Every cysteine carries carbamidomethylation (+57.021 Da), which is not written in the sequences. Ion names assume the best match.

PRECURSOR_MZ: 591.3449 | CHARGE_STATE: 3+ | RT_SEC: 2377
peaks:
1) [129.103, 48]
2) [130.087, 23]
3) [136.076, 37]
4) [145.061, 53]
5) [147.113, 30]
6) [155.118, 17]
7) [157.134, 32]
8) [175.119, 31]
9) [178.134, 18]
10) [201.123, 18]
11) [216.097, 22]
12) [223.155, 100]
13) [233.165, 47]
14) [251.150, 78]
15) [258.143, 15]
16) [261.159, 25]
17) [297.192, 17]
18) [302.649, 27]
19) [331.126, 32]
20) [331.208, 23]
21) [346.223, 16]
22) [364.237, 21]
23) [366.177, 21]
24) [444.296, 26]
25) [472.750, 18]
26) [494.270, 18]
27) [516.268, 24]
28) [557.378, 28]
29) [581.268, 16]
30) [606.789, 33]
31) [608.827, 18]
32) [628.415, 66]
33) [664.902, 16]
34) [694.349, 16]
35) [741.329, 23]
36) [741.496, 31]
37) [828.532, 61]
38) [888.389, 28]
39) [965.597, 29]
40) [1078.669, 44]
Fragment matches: 175.119 [y1+ +R], 331.208 [y3+ +GV], 444.296 [y4+ +L], 557.378 [y5+ +L], 628.415 [y6+ +A], 741.496 [y7+ +L], 828.532 [y8+ +S], 965.597 [y9+ +H], 1078.669 [y10+ +L], 664.902 [y12++ +HI], 145.061 [b2+ +SG], 216.097 [b3+ +A], 331.126 [b4+ +D], 581.268 [b6+ +IH], 694.349 [b7+ +I], 472.750 [b9++ +LH], 516.268 [b10++ +S], 201.123 [int SL], 223.155 [int IH-CO], 251.150 [int IH], 364.237 [int IHI], 366.177 [int DIH]
Likeliest peptide: SGADIHILHSLALLGVR
Reliability: very high
Molecular formula: C79H134N24O22
Precursor mass error: +1.4 ppm
Explained intensity: 62%
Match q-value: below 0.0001

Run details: The sample was sourced from Echinococcus multilocularis. Sample conditions: material: metacestode vesicle tissue; method: nanoLC C18, Q Exactive, data-dependent label-free. Digestion: trypsin. Fragmentation by HCD.